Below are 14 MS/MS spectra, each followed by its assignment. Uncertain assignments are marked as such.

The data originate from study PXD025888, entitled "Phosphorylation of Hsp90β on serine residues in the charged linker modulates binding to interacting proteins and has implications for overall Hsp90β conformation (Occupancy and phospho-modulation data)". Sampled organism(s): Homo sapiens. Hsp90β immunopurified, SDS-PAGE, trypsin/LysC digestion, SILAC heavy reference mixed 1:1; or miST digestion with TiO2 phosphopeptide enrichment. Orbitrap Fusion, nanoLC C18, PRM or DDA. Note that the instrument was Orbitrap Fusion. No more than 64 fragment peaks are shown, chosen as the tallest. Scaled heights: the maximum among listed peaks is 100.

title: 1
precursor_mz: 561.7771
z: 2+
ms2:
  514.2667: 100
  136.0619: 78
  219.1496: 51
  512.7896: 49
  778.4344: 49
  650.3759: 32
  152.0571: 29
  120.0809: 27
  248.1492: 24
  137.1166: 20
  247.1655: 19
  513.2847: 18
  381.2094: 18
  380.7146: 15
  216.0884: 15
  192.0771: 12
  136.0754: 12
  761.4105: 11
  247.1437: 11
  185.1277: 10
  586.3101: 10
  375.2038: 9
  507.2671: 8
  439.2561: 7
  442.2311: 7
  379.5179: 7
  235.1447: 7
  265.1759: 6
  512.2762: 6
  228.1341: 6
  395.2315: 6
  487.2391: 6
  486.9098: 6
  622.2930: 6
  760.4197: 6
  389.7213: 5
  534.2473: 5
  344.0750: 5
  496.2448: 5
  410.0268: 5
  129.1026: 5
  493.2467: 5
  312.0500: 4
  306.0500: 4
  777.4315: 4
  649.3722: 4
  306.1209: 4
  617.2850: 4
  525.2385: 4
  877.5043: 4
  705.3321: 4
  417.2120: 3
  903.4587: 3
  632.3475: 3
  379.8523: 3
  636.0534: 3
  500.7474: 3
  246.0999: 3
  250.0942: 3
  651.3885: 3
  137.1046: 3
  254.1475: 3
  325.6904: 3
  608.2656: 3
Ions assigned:
ion	m/z
immonium F	120.0809
immonium Y	136.0754
y1	185.1277
a2	219.1496
int VQ	228.1341
b2	247.1437
y2-H3PO4	254.1475
int QK[Label:13C(6)15N(2)]	265.1759
y5-H3PO4(2+)	325.6904
b3	375.2038
y6-H3PO4(2+)	389.7213
y3-H3PO4	417.2120
y7-H3PO4(2+)	439.2561
prec-H3PO4(2+)	512.7896
prec-H3PO4(2+) 13C	513.2847
y4-H3PO4	514.2667
y5-H3PO4	650.3759
y5-H3PO4 13C	651.3885
y6-H3PO4	778.4344
y7-H3PO4	877.5043
Peptide call: FVQK[Label:13C(6)15N(2)]PYS[Phospho]R[Label:13C(6)15N(4)]
Estimated probability: 99%
Mods: a heavy SILAC label on K4, phosphorylation on S7 and a heavy SILAC label on R8
Calculated monoisotopic mass: 1121.5390 Da
Precursor error: +0.6 ppm
Bond coverage: 3 of 7

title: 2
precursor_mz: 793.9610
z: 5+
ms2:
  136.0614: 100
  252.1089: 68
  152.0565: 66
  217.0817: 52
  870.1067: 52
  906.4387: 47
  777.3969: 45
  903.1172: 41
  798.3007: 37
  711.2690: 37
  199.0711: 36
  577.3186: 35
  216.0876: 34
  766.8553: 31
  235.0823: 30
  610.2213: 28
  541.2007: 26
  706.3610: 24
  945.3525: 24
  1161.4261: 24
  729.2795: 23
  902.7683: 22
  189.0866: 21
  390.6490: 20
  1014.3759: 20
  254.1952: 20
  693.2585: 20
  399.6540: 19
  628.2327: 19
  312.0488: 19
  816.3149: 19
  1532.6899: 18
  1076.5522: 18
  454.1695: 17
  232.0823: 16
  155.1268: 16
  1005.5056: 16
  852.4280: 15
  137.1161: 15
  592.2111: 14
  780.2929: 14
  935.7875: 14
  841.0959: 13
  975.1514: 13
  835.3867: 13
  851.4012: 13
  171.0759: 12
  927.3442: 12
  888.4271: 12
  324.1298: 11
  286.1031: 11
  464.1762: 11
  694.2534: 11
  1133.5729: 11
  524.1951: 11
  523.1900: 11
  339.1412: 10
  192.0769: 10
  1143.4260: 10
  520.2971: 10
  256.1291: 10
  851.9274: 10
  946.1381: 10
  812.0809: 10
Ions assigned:
ion	m/z
y1-H2O	137.1161
y1	155.1268
int ST-H2O	171.0759
int ST	189.0866
int SE-H2O	199.0711
int SE	217.0817
b2-NH3	235.0823
b2	252.1089
y2	254.1952
int EGH	324.1298
b3	339.1412
b8-H2O(2+)	399.6540
b4	454.1695
b9-H2O(2+)	464.1762
y4	520.2971
b5-H2O	523.1900
b5	541.2007
y5	577.3186
b6-H2O	610.2213
b6	628.2327
y6	706.3610
b7-H2O	711.2690
b7	729.2795
y14(2+)	766.8553
y7	777.3969
b8-H2O	798.3007
b8	816.3149
y15(2+)	835.3867
y8-H2O	888.4271
y24(3+)	902.7683
y24(3+) 13C	903.1172
y8	906.4387
b9-H2O	927.3442
y25(3+)	935.7875
b9	945.3525
y9	1005.5056
b10-H2O	1014.3759
y10	1076.5522
y20(2+)	1133.5729
b11-H2O	1143.4260
b11	1161.4261
y14	1532.6899
Peptide call: NHSDSSTSESEVSSVS[Phospho]PLK[Label:13C(6)15N(2)]NK[Label:13C(6)15N(2)]HPDEDAVEAEGHEVK[Label:13C(6)15N(2)]
Estimated probability: 65%
Also possible: NHSDSSTSESEVSS[Phospho]VSPLK[Label:13C(6)15N(2)]NK[Label:13C(6)15N(2)]HPDEDAVEAEGHEVK[Label:13C(6)15N(2)] (15%); NHSDSSTSESEVS[Phospho]SVSPLK[Label:13C(6)15N(2)]NK[Label:13C(6)15N(2)]HPDEDAVEAEGHEVK[Label:13C(6)15N(2)] (15%)
Localization is not certain.

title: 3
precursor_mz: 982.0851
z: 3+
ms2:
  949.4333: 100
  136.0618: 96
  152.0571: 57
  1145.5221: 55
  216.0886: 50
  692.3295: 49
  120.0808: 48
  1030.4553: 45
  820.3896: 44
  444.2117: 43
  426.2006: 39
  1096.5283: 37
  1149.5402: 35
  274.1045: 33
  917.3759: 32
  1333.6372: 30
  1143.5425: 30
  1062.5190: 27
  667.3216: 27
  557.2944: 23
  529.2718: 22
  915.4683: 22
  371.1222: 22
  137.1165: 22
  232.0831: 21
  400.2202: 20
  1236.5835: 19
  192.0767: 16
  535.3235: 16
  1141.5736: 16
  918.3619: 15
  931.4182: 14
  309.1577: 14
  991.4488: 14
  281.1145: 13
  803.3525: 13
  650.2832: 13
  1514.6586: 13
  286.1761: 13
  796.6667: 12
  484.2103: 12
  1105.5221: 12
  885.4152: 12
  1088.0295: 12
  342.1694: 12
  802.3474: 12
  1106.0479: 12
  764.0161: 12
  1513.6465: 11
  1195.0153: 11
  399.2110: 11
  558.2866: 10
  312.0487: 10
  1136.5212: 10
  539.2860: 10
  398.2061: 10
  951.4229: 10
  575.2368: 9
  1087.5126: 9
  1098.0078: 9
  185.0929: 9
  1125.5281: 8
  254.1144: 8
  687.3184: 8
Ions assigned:
ion	m/z
y2	286.1761
y3	400.2202
y4	529.2718
y11(2+)	667.3216
b5	687.3184
y5	692.3295
b6	802.3474
y6-NH3	803.3525
y6	820.3896
b7	917.3759
y7-H2O	931.4182
y7	949.4333
b8	1030.4553
y8	1062.5190
b9-H2O	1125.5281
b9	1143.5425
y9	1149.5402
y10	1236.5835
y11	1333.6372
b13-H3PO4	1513.6465
b13-H3PO4 13C	1514.6586
Peptide call: K[Label:13C(6)15N(2)]EYEEDDILAS[Phospho]DDPSSIEQYENTR[Label:13C(6)15N(4)]
Estimated probability: 99%
Mods: a heavy SILAC label on K1, phosphorylation on S11 and a heavy SILAC label on R24
Calculated monoisotopic mass: 2943.2302 Da
Precursor error: +1.1 ppm
Bond coverage: 15 of 23

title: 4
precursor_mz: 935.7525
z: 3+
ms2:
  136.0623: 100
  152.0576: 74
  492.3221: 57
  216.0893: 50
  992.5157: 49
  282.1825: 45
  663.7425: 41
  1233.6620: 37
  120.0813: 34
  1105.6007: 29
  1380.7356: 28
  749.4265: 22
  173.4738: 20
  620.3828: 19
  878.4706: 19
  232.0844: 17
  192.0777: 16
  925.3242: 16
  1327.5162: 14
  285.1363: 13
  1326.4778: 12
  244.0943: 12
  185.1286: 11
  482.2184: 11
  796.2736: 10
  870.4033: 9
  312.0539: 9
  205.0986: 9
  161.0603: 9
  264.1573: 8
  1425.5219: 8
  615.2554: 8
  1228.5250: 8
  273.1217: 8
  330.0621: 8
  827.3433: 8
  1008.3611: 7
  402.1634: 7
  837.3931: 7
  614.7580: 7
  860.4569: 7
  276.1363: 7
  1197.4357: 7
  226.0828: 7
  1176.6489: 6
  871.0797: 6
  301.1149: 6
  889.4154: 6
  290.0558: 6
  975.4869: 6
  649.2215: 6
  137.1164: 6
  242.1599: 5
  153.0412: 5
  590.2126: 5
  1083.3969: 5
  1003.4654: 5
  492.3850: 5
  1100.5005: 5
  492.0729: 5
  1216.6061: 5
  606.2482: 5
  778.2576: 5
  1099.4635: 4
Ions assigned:
ion	m/z
immonium F	120.0813
y1	185.1286
int FG	205.0986
int NE-H2O	226.0828
int NE	244.0943
int TGN	273.1217
int FGA	276.1363
y2	282.1825
b2	285.1363
int GNE	301.1149
int ETGN	402.1634
b4-H3PO4	482.2184
y4	492.3221
b10-H2O(2+)	590.2126
b11-H3PO4(2+)	614.7580
b11-H3PO4(2+) 13C	615.2554
y5	620.3828
b5-H2O	649.2215
b11(2+)	663.7425
y6	749.4265
b6-H2O	778.2576
b6	796.2736
b7-H3PO4	827.3433
y7-H2O	860.4569
y7	878.4706
b7	925.3242
y8-NH3	975.4869
y8	992.5157
b8-H2O	1008.3611
b9	1083.3969
b10-H3PO4	1099.4635
y9	1105.6007
y10	1176.6489
b10	1197.4357
y11	1233.6620
b11	1326.4778
y12	1380.7356
Peptide call: HFS[Phospho]QSEETGNEVFGALNEEQPLPR[Label:13C(6)15N(4)]
Estimated probability: 80%
Also possible: HFSQS[Phospho]EETGNEVFGALNEEQPLPR[Label:13C(6)15N(4)] (20%)
Localization is not certain.

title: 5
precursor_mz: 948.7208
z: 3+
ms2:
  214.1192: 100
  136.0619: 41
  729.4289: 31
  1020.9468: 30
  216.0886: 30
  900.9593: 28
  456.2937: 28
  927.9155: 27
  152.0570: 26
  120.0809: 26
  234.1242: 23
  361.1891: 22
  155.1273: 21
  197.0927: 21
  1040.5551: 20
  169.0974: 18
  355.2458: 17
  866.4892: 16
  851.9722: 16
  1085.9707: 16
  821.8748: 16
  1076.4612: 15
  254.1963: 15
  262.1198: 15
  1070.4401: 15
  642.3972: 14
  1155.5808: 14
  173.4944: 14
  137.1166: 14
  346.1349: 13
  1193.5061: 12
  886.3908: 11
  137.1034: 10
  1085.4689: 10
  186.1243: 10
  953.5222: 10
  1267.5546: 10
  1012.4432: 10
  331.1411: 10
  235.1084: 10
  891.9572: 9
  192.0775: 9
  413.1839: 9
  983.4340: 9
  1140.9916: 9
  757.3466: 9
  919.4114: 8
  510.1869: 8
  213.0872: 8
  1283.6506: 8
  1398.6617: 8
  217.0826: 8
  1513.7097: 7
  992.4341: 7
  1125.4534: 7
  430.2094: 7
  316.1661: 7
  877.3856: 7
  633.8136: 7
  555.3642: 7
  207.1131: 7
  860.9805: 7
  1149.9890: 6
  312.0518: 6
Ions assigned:
ion	m/z
immonium F	120.0809
y1-H2O	137.1166
y1	155.1273
a2	186.1243
b2-NH3	197.0927
int FS-CO	207.1131
b2	214.1192
int SE	217.0826
int NF-CO	234.1242
int FS	235.1084
y2	254.1963
int NF	262.1198
y3	355.2458
b3	361.1891
b4-H2O	430.2094
y4	456.2937
y5	555.3642
y12-NH3(2+)	633.8136
y6	642.3972
y7	729.4289
y14(2+)	757.3466
y15(2+)	821.8748
y8	866.4892
y16-H2O(2+)	877.3856
y16(2+)	886.3908
y17-H3PO4(2+)	927.9155
y9	953.5222
y18-H3PO4(2+)	992.4341
y19-H3PO4(2+)	1020.9468
y10	1040.5551
y20-H3PO4(2+)	1085.4689
y20-H3PO4(2+) 13C	1085.9707
y20-H2O(2+)	1125.4534
y21-H3PO4(2+)	1149.9890
y11	1155.5808
y22-H3PO4(2+)	1193.5061
y12	1283.6506
y13	1398.6617
y14	1513.7097
Peptide call: VNFSEEGET[Phospho]EEDDQDSSHSSVTTVK[Label:13C(6)15N(2)]
Estimated probability: 99%
Mods: phosphorylation on T9 and a heavy SILAC label on K25
Calculated monoisotopic mass: 2843.1386 Da
Precursor error: +0.7 ppm
Bond coverage: 18 of 24

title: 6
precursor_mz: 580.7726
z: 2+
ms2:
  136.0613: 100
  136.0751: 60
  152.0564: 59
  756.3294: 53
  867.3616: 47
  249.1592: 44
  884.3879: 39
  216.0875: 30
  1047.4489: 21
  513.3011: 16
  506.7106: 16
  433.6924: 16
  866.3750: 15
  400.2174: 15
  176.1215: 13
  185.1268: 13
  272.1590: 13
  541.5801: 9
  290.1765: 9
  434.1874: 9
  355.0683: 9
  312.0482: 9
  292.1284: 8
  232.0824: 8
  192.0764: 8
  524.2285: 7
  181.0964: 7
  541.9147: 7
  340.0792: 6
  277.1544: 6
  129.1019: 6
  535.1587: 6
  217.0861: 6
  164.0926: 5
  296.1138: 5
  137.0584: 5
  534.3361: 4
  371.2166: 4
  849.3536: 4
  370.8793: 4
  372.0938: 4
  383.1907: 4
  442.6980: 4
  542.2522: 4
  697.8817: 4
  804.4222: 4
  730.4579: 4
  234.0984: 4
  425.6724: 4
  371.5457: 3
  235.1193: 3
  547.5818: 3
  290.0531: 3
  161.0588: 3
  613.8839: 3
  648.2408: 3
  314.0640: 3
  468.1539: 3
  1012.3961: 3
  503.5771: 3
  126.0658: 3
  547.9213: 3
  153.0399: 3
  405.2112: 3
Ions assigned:
ion	m/z
immonium Y	136.0751
y1	185.1268
a2	249.1592
y2	272.1590
b2	277.1544
int YQ	292.1284
int QY[Phospho]	372.0938
y3-NH3	383.1907
y3	400.2174
b3	405.2112
y6-H2O(2+)	433.6924
y6-NH3(2+)	434.1874
y6(2+)	442.6980
y4	513.3011
y7(2+)	524.2285
int YQY[Phospho]	535.1587
b4	648.2408
y5	756.3294
y6-H2O	866.3750
y6-NH3	867.3616
y6	884.3879
y7	1047.4489
Peptide call: IYQY[Phospho]IQSR[Label:13C(6)15N(4)]
Estimated probability: 99%
Mods: phosphorylation on Y4 and a heavy SILAC label on R8
Calculated monoisotopic mass: 1159.5302 Da
Precursor error: +0.3 ppm
Bond coverage: 7 of 7

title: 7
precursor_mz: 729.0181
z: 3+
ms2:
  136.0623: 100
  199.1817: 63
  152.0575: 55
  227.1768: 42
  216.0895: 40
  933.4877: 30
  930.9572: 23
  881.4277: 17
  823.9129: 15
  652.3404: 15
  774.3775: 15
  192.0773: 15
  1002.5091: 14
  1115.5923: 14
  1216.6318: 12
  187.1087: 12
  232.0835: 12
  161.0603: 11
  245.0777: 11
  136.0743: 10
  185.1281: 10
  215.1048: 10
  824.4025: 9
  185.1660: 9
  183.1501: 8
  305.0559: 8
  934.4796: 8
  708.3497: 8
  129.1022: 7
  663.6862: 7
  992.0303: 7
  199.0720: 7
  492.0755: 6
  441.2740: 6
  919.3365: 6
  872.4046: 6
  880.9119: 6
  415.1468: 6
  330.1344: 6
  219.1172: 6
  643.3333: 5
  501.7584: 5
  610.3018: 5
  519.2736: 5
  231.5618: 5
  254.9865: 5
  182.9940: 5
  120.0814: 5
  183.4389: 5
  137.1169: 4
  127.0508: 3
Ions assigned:
ion	m/z
y1	185.1281
a2	199.1817
b2	227.1768
int DVD	330.1344
b4	441.2740
y8-H3PO4(2+)	501.7584
y11-H3PO4(2+)	652.3404
y13-H3PO4(2+)	774.3775
y14-H3PO4(2+)	823.9129
y14-H3PO4(2+) 13C	824.4025
y15-H3PO4(2+)	881.4277
y16-H3PO4(2+)	930.9572
y7	933.4877
y7 13C	934.4796
y8-H3PO4	1002.5091
y9-H3PO4	1115.5923
y10-H3PO4	1216.6318
Peptide call: LLVDVDESTLS[Phospho]PEEQK[Label:13C(6)15N(2)]ER[Label:13C(6)15N(4)]
Estimated probability: 99%
Mods: phosphorylation on S11, a heavy SILAC label on K16 and a heavy SILAC label on R18
Calculated monoisotopic mass: 2184.0318 Da
Precursor error: +0.3 ppm
Bond coverage: 4 of 17

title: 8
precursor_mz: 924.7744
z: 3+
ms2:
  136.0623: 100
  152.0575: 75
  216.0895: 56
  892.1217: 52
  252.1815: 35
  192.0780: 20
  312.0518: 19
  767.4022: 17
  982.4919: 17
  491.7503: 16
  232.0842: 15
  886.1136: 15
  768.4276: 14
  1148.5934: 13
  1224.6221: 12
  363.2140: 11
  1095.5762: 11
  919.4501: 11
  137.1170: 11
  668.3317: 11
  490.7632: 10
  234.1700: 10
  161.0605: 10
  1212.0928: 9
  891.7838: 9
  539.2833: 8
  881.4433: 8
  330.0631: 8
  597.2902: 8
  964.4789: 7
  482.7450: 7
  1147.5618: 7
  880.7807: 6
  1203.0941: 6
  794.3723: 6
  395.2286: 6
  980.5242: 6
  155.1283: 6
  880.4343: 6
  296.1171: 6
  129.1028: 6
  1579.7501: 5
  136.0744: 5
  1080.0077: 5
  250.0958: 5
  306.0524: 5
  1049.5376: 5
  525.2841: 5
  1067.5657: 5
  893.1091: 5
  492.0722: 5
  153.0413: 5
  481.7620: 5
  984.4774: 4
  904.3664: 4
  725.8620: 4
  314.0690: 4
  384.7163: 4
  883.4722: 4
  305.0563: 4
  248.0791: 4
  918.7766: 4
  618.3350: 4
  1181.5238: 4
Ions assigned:
ion	m/z
y1-H2O	137.1170
y1	155.1283
y2-H2O	234.1700
y2	252.1815
y3-H2O	363.2140
y6(2+)	384.7163
b3	395.2286
y8-H2O(2+)	481.7620
b9-H2O(2+)	482.7450
y8(2+)	490.7632
b9(2+)	491.7503
y9-H3PO4(2+)	525.2841
b10-H2O(2+)	539.2833
b5	597.2902
y11-H3PO4(2+)	618.3350
b6	668.3317
y13-H3PO4(2+)	725.8620
b7	767.4022
y6	768.4276
b8	881.4433
y7	883.4722
prec-H3PO4(3+)	892.1217
prec-H2O(3+)	918.7766
b9-H2O	964.4789
y8	980.5242
b9	982.4919
y9-H3PO4	1049.5376
y19-NH3(2+)	1080.0077
b10	1095.5762
b21-H3PO4(2+)	1147.5618
b22-H3PO4(2+)	1212.0928
b11	1224.6221
Peptide call: R[Label:13C(6)15N(4)]LDSDAVNTIESQSVS[Phospho]PDHNK[Label:13C(6)15N(2)]EPK[Label:13C(6)15N(2)]
Estimated probability: 70%
Also possible: R[Label:13C(6)15N(4)]LDSDAVNTIESQS[Phospho]VSPDHNK[Label:13C(6)15N(2)]EPK[Label:13C(6)15N(2)] (15%); R[Label:13C(6)15N(4)]LDSDAVNTIES[Phospho]QSVSPDHNK[Label:13C(6)15N(2)]EPK[Label:13C(6)15N(2)] (15%)
Localization is not certain.

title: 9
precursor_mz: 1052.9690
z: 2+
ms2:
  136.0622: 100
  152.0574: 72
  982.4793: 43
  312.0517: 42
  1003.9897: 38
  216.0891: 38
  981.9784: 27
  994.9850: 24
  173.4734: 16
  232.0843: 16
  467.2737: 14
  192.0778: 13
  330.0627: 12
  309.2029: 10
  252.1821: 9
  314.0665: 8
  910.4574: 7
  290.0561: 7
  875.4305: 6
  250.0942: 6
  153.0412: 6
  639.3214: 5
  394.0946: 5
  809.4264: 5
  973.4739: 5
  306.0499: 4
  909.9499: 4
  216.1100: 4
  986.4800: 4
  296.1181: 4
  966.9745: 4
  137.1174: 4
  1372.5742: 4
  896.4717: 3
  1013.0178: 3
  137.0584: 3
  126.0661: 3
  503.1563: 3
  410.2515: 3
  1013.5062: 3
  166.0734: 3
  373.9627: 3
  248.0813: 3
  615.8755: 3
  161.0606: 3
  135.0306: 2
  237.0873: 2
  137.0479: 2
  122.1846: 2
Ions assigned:
ion	m/z
y1-H2O	137.1174
y2	252.1821
y3	309.2029
y4	410.2515
y5	467.2737
b4	503.1563
y7	639.3214
y9	809.4264
y17(2+)	875.4305
y18-H2O(2+)	909.9499
y18-H2O(2+) 13C	910.4574
prec-H3PO4(2+)	1003.9897
Peptide call: S[Phospho]TSFR[Label:13C(6)15N(4)]QGPEESGLGDGTGPK[Label:13C(6)15N(2)]
Estimated probability: 60%
Also possible: STS[Phospho]FR[Label:13C(6)15N(4)]QGPEESGLGDGTGPK[Label:13C(6)15N(2)] (35%)
Localization is not certain.

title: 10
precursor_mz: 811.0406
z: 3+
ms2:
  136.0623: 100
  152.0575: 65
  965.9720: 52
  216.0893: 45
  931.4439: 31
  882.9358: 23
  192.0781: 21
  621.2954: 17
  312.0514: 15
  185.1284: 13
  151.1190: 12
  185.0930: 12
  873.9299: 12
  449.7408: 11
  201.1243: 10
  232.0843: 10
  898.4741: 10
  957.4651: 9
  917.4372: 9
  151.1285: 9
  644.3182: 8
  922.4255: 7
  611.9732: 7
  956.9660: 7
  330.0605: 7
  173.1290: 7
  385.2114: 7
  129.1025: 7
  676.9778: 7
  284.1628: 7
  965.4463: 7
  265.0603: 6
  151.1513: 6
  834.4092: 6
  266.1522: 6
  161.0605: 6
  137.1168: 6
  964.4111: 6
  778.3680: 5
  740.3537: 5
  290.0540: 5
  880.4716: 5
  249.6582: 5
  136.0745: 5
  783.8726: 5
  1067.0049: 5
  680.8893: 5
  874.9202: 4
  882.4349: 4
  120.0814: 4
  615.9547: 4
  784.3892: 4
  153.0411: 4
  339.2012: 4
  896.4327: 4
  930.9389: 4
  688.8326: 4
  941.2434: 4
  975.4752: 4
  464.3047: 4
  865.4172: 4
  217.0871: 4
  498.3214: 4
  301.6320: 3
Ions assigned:
ion	m/z
immonium F	120.0814
a2	173.1290
y1	185.1284
b2	201.1243
y3(2+)	249.6582
b3-H2O	284.1628
b4-H2O	385.2114
y7(2+)	449.7408
y3	498.3214
y12(2+)	740.3537
y13(2+)	783.8726
y14(2+)	834.4092
y15-H2O(2+)	873.9299
y7-H2O	880.4716
y15(2+)	882.9358
y7	898.4741
y16-H3PO4(2+)	917.4372
y17-H3PO4(2+)	965.9720
y19-H3PO4(2+)	1067.0049
Peptide call: LSTTPS[Phospho]PTSSLHEDGVEDFR[Label:13C(6)15N(4)]R[Label:13C(6)15N(4)]
Estimated probability: 98%
Mods: phosphorylation on S6, a heavy SILAC label on R20 and a heavy SILAC label on R21
Calculated monoisotopic mass: 2430.0967 Da
Precursor error: +1.3 ppm
Bond coverage: 8 of 20

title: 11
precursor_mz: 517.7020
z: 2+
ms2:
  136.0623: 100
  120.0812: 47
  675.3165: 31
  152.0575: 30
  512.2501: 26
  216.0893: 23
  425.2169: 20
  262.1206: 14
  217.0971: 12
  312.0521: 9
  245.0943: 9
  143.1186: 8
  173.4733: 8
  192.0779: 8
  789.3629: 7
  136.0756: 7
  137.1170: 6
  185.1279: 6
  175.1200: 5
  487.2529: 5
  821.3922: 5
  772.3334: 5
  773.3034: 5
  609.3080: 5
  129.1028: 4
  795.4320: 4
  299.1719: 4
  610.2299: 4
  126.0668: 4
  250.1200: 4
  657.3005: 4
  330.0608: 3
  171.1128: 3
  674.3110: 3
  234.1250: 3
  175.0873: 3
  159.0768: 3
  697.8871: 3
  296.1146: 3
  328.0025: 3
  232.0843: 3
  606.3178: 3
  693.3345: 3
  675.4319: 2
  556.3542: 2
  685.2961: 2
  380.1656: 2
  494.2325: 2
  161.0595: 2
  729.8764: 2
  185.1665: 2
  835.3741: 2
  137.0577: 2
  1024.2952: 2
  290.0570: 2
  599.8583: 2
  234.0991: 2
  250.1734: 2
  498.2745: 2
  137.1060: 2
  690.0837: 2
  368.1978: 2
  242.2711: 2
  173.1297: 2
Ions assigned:
ion	m/z
immonium F	120.0812
immonium Y	136.0756
y1	185.1279
a2	234.1250
b2-NH3	245.0943
b2	262.1206
y3	299.1719
y4-H3PO4	368.1978
y5-H3PO4	425.2169
y6-H3PO4	512.2501
y6	610.2299
y7-H3PO4	675.3165
y7	773.3034
y8-H3PO4	789.3629
Peptide call: FNYSGS[Phospho]GGR[Label:13C(6)15N(4)]
Estimated probability: 95%
Mods: phosphorylation on S6 and a heavy SILAC label on R9
Calculated monoisotopic mass: 1033.3894 Da
Precursor error: +0.1 ppm
Bond coverage: 4 of 8

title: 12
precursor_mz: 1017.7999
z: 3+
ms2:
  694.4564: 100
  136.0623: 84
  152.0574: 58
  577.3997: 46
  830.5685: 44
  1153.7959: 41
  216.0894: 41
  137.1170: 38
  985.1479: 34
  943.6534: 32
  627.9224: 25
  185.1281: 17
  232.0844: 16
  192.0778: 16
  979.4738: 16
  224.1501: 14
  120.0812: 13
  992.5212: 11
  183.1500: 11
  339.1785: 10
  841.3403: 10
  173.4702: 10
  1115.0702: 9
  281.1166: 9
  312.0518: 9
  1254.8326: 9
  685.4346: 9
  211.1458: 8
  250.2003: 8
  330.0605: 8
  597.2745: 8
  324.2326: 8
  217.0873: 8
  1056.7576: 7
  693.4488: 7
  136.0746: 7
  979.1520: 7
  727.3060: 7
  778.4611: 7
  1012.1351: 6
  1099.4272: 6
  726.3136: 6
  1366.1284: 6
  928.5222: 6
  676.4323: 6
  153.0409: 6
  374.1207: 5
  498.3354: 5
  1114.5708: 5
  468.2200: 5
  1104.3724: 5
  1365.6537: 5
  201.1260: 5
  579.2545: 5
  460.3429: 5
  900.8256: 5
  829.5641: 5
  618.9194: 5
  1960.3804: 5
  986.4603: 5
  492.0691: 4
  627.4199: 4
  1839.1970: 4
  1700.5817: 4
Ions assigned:
ion	m/z
int PI-CO	183.1500
y1	185.1281
int SL	201.1260
int PI	211.1458
int DT	217.0873
b2	224.1501
int LK[Label:13C(6)15N(2)]	250.2003
int PIL	324.2326
b3	339.1785
int DEE	374.1207
int PILK[Label:13C(6)15N(2)]	460.3429
b4	468.2200
y4	498.3354
y10(2+)	577.3997
b5-H2O	579.2545
b5	597.2745
y11-H2O(2+)	618.9194
y11(2+)	627.9224
y6-H2O	676.4323
y12(2+)	685.4346
y6	694.4564
b6	726.3136
y14(2+)	778.4611
y7	830.5685
b7	841.3403
b16-H3PO4(2+)	900.8256
y8	943.6534
prec-H3PO4(3+)	985.1479
y18-H3PO4(2+)	992.5212
prec-NH3(3+)	1012.1351
y9	1056.7576
b9	1099.4272
y20-H3PO4(2+)	1114.5708
y20-H3PO4(2+) 13C	1115.0702
y10	1153.7959
y11	1254.8326
y24-H3PO4(2+)	1365.6537
Peptide call: SK[Label:13C(6)15N(2)]DEEEDEES[Phospho]DDADDTPILK[Label:13C(6)15N(2)]PVSLLR[Label:13C(6)15N(4)]
Estimated probability: 98%
Mods: a heavy SILAC label on K2, phosphorylation on S10, a heavy SILAC label on K20 and a heavy SILAC label on R26
Calculated monoisotopic mass: 3050.3703 Da
Precursor error: +2.5 ppm
Bond coverage: 17 of 25

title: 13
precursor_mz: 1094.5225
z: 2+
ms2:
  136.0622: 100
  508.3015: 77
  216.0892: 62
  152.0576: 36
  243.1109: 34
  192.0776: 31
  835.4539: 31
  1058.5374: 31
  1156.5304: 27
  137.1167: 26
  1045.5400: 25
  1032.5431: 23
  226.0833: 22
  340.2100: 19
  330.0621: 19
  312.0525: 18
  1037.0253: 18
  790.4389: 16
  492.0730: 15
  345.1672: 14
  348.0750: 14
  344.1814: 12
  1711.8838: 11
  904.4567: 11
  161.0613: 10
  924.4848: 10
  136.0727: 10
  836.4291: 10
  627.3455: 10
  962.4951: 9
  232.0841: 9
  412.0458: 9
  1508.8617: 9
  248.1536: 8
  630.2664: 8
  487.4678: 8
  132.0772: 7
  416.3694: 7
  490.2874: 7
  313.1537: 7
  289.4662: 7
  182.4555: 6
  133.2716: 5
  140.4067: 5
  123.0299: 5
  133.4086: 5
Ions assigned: nothing assigned
Peptide call: not identified

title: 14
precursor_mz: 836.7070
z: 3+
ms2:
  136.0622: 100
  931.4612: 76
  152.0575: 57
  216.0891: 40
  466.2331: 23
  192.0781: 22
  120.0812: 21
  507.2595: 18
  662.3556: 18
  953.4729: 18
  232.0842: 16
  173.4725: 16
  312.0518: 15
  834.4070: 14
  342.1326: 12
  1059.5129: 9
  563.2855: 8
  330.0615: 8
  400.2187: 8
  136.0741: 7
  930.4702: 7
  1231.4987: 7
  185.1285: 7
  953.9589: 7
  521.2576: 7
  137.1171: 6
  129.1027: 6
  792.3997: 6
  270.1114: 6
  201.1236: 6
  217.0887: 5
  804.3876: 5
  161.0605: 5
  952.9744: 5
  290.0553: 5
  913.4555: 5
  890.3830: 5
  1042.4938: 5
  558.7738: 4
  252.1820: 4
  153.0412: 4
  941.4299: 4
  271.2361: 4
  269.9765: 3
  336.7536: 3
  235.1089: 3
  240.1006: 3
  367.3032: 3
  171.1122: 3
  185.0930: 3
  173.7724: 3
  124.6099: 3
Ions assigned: nothing assigned
Peptide call: none found